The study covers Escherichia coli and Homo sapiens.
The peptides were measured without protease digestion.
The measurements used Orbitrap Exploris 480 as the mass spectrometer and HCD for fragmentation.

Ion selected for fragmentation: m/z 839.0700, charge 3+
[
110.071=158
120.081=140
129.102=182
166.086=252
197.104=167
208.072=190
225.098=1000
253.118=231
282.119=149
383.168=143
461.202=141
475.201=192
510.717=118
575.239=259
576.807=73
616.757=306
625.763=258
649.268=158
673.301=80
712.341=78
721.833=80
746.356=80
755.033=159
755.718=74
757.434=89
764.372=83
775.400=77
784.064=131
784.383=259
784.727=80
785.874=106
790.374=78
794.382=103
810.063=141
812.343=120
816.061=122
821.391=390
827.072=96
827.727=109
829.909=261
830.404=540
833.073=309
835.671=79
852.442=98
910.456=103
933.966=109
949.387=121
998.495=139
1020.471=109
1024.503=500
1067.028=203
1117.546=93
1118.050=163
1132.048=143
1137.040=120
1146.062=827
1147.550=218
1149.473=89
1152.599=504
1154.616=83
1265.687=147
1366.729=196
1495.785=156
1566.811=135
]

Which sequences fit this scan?
1) SHGTHEYHAETIKNVRTATESF (99%)

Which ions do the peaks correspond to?
- 225.098: b_2
- 1146.062: y_20^2
- 1152.599: y_10
- 1024.503: y_9
- 833.073: precursor-18^3
- 616.757: b_11-18^2
- 575.239: b_10^2
- 625.763: b_11^2
- 166.086: y_1
- 253.118: y_2
- 1067.028: y_18^2
- 1366.729: y_12
- 475.201: b_8^2
- 197.104: a_2
- 1118.050: y_19^2 13C
- 110.071: imm H
- 649.268: b_6
- 1495.785: y_13
- 282.119: b_3
- 1265.687: y_11
- 1132.048: b_20^2
- 383.168: b_4
- 810.063: y_21^3
- 120.081: imm F
- 998.495: y_17^2
- 1566.811: y_14
- 949.387: b_8
- 1137.040: y_20-18^2
- 812.343: b_7
- 510.717: b_9^2
- 933.966: y_16^2
- 910.456: y_8
- 852.442: y_15^2
- 1117.546: y_19^2
- 1149.473: b_10
- 764.372: y_20^3
- 673.301: b_12-18^2
- 746.356: b_13^2
- 775.400: y_14-17^2
- 576.807: y_10^2